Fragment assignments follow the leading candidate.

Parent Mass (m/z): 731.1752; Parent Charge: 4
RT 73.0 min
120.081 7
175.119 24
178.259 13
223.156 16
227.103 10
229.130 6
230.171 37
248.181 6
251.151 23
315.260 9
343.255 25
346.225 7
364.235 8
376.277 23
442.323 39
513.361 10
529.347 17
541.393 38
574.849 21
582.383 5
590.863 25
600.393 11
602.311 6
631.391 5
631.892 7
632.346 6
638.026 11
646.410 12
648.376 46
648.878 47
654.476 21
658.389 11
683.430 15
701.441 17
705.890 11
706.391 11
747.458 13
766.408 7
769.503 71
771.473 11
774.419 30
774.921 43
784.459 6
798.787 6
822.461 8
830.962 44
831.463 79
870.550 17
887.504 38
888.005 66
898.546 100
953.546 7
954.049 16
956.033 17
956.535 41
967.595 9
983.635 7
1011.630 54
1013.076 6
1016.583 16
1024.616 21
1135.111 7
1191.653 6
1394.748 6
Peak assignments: {"175.119": "y1 +R", "529.347": "y5", "658.389": "y6 +E", "771.473": "y7 +L", "870.550": "y8 +V", "967.595": "y9 +P", "1024.616": "y10 +G", "590.863": "y11++ +R", "648.376": "y12++ +D", "705.890": "y13++ +D", "774.419": "y14++ +H", "830.962": "y15++ +L", "887.504": "y16++ +L", "956.033": "y17++ +H", "343.255": "b1 +(+229.16)-L", "442.323": "b2 +V", "541.393": "b3 +V", "654.476": "b4 +L", "769.503": "b5 +D", "898.546": "b6 +E", "1011.630": "b7 +I", "574.849": "b8++ +H", "631.391": "b9++ +L", "229.130": "y2-NH3", "747.458": "b11-H2O++", "315.260": "a1", "983.635": "a7", "223.156": "IH-CO internal", "251.151": "IH internal", "364.235": "IHL internal", "230.171": "tag ion", "631.892": "b9++ 13C", "648.878": "y12++ 13C", "706.391": "y13++ 13C", "774.921": "y14++ 13C", "831.463": "y15++ 13C", "888.005": "y16++ 13C"}
Possible peptides:
1. (+229.16)-LVVLDEIHLLHDDRGPVLEALVAR	99%
Calculated mass: 2920.6701 Da
Error: +0.5 ppm
Bonds covered: 20 of 23
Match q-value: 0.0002
Observed mass: 2920.672 Da

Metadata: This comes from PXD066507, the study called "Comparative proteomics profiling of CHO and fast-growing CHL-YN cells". The sample analysed here came from Cricetulus griseus. RIPA lysis, DTT/iodoacetamide, SP3 cleanup, on-bead trypsin digestion, TMT10plex labelling, pooling, basic reversed-phase fractionation into 24 fractions; nanoLC C18 90 min gradient, Orbitrap Fusion Lumos, data-dependent top-15 HCD MS2. Experimental condition: tmt channels: CHO-K1-IgG cells, CHL-YN-IgG cells, lung tissue (triplicates); fraction: 12. Protease for the digest: trypsin. Instrument and fragmentation method: Orbitrap Fusion Lumos, HCD.